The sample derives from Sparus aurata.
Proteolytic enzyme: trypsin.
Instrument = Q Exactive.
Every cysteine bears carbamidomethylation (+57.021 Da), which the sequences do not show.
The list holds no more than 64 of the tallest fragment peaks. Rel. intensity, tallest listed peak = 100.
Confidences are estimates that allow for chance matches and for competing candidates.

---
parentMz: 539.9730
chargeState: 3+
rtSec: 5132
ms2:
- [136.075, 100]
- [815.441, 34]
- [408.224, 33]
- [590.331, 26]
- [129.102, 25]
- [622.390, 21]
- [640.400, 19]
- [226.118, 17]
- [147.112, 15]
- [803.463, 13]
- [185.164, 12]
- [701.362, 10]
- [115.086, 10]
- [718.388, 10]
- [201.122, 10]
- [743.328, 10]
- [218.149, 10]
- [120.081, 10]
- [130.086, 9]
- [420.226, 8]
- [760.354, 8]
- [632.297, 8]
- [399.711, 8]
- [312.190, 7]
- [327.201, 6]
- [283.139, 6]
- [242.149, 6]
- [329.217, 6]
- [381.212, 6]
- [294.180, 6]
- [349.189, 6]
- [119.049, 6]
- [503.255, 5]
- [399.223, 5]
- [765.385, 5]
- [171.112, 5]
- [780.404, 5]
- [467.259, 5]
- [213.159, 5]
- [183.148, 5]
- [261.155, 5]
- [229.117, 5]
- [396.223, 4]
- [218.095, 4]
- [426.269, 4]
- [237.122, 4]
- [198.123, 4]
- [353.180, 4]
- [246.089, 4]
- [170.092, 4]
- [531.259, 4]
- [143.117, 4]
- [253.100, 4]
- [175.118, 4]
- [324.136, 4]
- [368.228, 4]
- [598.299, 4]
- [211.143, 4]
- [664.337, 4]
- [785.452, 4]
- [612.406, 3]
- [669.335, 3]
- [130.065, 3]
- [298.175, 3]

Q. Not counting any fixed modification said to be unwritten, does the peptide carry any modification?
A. No, there is none to report.

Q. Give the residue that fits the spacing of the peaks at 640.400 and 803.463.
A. The gap amounts to 163.063; the matching residue is tyrosine (Y) at residue mass 163.063.

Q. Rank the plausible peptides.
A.
  KLSPITYPQGLAMAK | almost certain, 99%

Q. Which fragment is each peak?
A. y1-H2O (129.102), y1-NH3 (130.086), imm. Y (136.075), internal GL-CO (143.117), y1 (147.112), internal GL (171.112), internal PI-CO (183.148), internal PQ-CO (198.123), y2-NH3 (201.122), internal PI (211.143), y2 (218.149), internal PQ (226.118), internal GLA (242.149), internal PQG (283.139), internal LSP (298.175), b3-NH3 (312.190), b3 (329.217), y3 (349.189), internal PQGL (396.223), internal SPIT (399.223), y8-NH3²⁺ (399.711), y8²⁺ (408.224), y4 (420.226), b4 (426.269), internal PQGLA (467.259), y6 (590.331), internal PQGLAM (598.299), a6 (612.406), b6-H2O (622.390), b6 (640.400), y7-NH3 (701.362), y7 (718.388), b7-H2O (785.452), b7 (803.463), y8 (815.441)
Likely interfering peptide: LVNMLDAVQENQNK (3+), giving b2 (213.159), y2 (261.155), b3 (327.201), y4 (503.255), y5 (632.297), y6 (760.354)